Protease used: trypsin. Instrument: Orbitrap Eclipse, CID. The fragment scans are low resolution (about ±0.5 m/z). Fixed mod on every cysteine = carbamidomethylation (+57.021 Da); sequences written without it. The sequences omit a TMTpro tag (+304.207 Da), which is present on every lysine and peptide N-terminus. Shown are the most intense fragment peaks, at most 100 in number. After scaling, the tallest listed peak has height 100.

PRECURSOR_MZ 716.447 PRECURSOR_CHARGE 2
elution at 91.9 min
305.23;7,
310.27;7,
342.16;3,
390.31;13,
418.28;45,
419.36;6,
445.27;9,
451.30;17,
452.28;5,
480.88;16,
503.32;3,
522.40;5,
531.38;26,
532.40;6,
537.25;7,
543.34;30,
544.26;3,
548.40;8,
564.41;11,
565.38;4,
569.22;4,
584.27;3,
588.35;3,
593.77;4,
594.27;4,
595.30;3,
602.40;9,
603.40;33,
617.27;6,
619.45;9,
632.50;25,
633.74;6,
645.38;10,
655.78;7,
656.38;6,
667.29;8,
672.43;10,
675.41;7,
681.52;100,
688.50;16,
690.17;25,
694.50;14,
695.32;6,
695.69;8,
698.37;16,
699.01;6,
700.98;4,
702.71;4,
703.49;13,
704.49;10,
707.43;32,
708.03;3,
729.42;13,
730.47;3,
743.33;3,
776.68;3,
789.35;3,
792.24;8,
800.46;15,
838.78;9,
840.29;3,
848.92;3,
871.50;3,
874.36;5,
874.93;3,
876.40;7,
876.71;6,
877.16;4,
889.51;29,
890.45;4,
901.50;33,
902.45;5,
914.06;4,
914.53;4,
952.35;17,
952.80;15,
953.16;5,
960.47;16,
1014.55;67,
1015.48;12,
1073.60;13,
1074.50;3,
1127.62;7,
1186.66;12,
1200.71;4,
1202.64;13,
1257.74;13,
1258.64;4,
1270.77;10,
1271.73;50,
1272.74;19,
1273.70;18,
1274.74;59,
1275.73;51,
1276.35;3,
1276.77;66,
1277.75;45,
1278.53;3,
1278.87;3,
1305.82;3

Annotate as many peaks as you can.
y5 at 543.34 | y6 +E at 672.43 | y7 +G at 729.42 | y8 +A at 800.46 | y9 +T at 901.50 | y9++ at 451.30 | y10 +L at 1014.55 | b1 +L at 418.28 | b2 +L at 531.38 | b3 +T at 632.50 | b4 +A at 703.49 | b6 +GE at 889.51 | b7 +A at 960.47 | b8 +L at 1073.60 | b9 +L at 1186.66 | b10 +A at 1257.74 | y3-NH3 at 342.16 | b6-H2O at 871.50 | a1 at 390.31 | a2 at 503.32 | a4 at 675.41 | parent-H2O++ at 707.43 | b1 isotope at 419.36 | b2 isotope at 532.40 | y5 isotope at 544.26 | y7 isotope at 730.47 | b6 isotope at 890.45 | y9 isotope at 902.45 | y10 isotope at 1015.48 | b8 isotope at 1074.50 | b10 isotope at 1258.64

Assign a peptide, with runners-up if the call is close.
LLTAGEALLAR (99%)

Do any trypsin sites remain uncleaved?
None present.